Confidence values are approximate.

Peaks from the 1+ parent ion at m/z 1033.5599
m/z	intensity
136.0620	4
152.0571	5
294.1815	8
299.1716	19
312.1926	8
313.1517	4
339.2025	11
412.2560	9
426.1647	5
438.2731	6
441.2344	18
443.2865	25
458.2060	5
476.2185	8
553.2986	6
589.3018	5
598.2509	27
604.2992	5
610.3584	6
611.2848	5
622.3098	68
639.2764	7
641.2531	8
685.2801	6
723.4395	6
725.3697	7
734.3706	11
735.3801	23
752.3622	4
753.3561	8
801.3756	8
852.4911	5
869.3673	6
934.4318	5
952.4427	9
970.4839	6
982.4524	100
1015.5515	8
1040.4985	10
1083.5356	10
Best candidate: QAVIPTIEY
Posterior probability: 0.90
Next best: AQVIPTIEY, 0.05
Two adjacent residues could be the other way round.
PTMs: none; Calculated mass: 1032.5492 Da; Error: +3.3 ppm; Share of listed intensity explained: 32%; Source protein: Ubiquitin-like-conjugating enzyme ATG3 (ATG3, Q9NT62); Residues: 298-306; Measured neutral mass: 1032.553 Da
Fragment matches, assuming the first:
622.3098: y5
299.1716: b3
441.2344: int. PTIE
412.2560: b4
1015.5515: prec-H2O
312.1926: int. IPT
294.1815: int. IPT-H2O
610.3584: b6
723.4395: b7
852.4911: b8
604.2992: y5-H2O

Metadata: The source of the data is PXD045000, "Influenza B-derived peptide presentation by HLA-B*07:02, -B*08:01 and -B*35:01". The sample analysed here came from Homo sapiens. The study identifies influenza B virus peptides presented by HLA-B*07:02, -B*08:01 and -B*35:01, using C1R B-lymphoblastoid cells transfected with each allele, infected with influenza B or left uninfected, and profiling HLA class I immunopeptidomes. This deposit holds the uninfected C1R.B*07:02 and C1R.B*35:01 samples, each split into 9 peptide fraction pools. The sample: strain: C1R.B*35:01; material: B-lymphoblastoid cells; genotype: transfected with HLA-B*35:01; treatment: uninfected; extract: HLA class I peptides immunopurified with W6/32 antibody; fraction: pool 2. Digestion protocol: none (no protease). Tandem mass spectra were obtained on Q Exactive.